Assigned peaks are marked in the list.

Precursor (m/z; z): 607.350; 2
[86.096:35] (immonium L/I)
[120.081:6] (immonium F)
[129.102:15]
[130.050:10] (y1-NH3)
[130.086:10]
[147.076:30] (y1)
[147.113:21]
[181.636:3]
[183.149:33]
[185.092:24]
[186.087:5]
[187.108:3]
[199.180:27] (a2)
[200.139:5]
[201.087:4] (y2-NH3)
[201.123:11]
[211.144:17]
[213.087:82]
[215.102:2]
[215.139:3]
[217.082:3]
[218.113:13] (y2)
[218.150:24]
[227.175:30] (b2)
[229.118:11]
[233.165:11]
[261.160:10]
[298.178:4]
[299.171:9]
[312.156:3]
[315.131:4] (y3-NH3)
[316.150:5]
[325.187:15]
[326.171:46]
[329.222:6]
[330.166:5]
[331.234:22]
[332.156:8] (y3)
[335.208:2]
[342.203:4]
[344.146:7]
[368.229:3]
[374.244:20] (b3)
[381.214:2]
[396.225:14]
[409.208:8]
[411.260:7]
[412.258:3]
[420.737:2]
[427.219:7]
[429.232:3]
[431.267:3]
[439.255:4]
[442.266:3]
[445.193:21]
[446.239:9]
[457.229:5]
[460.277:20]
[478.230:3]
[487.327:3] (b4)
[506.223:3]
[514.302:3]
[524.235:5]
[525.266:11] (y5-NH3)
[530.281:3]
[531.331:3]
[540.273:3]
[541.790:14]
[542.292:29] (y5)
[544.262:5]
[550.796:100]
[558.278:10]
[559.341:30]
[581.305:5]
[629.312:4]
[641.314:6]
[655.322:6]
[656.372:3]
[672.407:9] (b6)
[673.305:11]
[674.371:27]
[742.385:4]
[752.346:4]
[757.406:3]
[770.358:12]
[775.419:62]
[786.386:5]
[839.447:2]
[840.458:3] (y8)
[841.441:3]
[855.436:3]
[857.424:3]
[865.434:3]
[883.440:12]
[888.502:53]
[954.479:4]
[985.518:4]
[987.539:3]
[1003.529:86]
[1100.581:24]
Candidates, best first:
* IIFIGQPINAQ, probability 0.99
Mods: none
Elemental formula: C57H92N14O15
Explained intensity: 18%
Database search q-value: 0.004
Cleavage: one end was not made by the enzyme
Stretches of unproven order: G5-Q6, P7-I8

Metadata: The sample originates from Arabidopsis thaliana. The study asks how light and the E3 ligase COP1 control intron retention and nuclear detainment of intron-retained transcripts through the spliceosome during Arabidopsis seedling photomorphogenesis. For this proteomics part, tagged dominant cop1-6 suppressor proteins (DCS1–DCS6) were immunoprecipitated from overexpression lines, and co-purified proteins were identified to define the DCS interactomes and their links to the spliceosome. Conditions of this sample: genotype: DCS1 overexpression (YFP tag); treatment: immunoprecipitation bait DCS1 (YFP tag). Digested with trypsin. Fragment spectra were generated by HCD and measured on Orbitrap Fusion.